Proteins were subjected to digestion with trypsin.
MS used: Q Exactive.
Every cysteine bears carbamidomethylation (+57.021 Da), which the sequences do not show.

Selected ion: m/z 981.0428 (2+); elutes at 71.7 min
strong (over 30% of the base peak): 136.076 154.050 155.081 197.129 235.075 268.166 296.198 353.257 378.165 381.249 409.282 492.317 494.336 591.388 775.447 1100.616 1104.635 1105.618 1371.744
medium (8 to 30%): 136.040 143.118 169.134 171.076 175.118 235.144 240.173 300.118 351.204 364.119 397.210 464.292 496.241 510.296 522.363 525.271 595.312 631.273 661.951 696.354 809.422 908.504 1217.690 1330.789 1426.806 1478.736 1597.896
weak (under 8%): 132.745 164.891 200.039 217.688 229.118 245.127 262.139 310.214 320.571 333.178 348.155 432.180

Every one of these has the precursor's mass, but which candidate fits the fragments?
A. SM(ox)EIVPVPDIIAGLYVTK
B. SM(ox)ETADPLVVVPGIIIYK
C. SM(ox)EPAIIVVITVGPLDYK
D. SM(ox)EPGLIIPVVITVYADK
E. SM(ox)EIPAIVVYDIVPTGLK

Answer D: SM(ox)EPGLIIPVVITVYADK. Ion matches (b and y): 3 for A, 2 for B, 3 for C, 12 for D and 3 for E.

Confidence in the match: 99%
Fragment matches: 136.08 [imm Y] | 171.08 [b2-CH4SO] | 235.08 [b2] | 262.14 [y2] | 268.17 [internal-PGL] | 296.20 [internal-PVV] | 300.12 [b3-CH4SO] | 310.21 [internal-IPV] | 333.18 [y3] | 364.12 [b3] | 381.25 [internal-PGLI] | 397.21 [internal-EPGL] | 409.28 [internal-IPVV] | 494.34 [internal-PGLII] | 496.24 [y4] | 591.39 [internal-PGLIIP] | 595.31 [y5] | 631.27 [b6] | 696.35 [y6] | 908.50 [y8] | 1104.64 [y10] | 1217.69 [y11] | 1330.79 [y12]